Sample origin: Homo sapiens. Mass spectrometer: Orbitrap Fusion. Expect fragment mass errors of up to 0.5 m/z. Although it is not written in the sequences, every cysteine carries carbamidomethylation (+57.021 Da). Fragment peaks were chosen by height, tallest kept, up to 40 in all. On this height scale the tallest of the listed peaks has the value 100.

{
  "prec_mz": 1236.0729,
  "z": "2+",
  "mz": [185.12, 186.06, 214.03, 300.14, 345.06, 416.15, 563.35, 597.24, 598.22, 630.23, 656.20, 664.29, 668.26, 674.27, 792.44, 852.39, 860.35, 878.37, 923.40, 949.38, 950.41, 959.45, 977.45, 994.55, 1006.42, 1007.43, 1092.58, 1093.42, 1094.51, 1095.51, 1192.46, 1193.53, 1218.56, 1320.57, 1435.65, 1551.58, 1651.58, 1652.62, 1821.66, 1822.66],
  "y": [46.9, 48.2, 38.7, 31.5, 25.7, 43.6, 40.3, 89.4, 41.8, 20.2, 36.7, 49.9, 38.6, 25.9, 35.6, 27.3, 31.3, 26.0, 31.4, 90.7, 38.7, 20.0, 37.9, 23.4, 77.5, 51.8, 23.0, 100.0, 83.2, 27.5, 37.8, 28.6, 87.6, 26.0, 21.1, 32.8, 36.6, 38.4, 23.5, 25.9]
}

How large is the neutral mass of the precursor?
Evaluating 2 × (m/z − 1.00728) gives 2470.131 Da.

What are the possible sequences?
NVMSAFGLTDDQVSGPPSAPAEDR[Label:13C(6)15N(4)]
Probability correct: 99%

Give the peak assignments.
y1 185.12, y2 300.14, y5 597.24, y6 668.26, y8 852.39, y9 949.38, y10 1006.42, y11 1093.42, y12 1192.46, y13 1320.57, y14 1435.65, y16 1651.58, y18 1821.66, b2 214.03, b3 345.06, a2 186.06, y5 13C 598.22, y9 13C 950.41, y10 13C 1007.43, y11 13C 1094.51, y12 13C 1193.53, y16 13C 1652.62, y18 13C 1822.66

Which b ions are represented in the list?
b2 and b3.

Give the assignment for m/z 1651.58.
Peak m/z 1651.58 -> y16: the last 16 residues (TDDQVSGPPSAPAEDR), charge 1+.

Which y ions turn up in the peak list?
y1, y2, y5, y6, y8, y9, y10, y11, y12, y13, y14, y16 and y18.

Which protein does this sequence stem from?
Protein TFG (TFG, Q92734), residues 180 to 203.